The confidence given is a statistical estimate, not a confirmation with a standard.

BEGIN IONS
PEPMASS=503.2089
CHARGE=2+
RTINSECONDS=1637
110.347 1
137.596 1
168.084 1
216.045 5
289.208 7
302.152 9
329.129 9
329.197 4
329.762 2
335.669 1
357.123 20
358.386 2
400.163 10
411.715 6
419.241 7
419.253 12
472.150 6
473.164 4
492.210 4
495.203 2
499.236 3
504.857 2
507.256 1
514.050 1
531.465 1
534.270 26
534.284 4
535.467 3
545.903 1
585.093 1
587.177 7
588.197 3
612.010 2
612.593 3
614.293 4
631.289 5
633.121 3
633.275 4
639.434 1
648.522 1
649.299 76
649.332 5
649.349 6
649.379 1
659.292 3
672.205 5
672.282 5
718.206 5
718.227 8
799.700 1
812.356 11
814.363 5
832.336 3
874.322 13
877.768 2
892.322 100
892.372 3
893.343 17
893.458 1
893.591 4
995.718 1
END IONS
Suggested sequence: LY(ph)DDMIR
Reliability: 0.99
PTMs: phosphorylation on Y2
Elemental formula: C40H65N10O16PS
Intensity explained: 59%
Backbone bonds with an ion: 5 of 6
Neutral mass: 1004.403 Da
Order taken from the database: I6-R7
What each peak is: 329.129 = a2, 357.123 = b2, 419.241 = y3, 472.150 = b3, 534.270 = y4, 587.177 = b4, 631.289 = y5-H2O, 649.299 = y5, 718.206 = b5, 874.322 = y6-H2O, 892.322 = y6

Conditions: The analysed material came from Homo sapiens. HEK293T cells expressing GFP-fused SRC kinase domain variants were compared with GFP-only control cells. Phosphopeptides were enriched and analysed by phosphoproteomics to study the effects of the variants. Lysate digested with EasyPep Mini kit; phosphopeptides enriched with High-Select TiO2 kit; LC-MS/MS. Sample conditions: strain: HEK293T; material: cell lysate; extract: TiO2 phosphopeptide enrichment. Proteolysis: trypsin.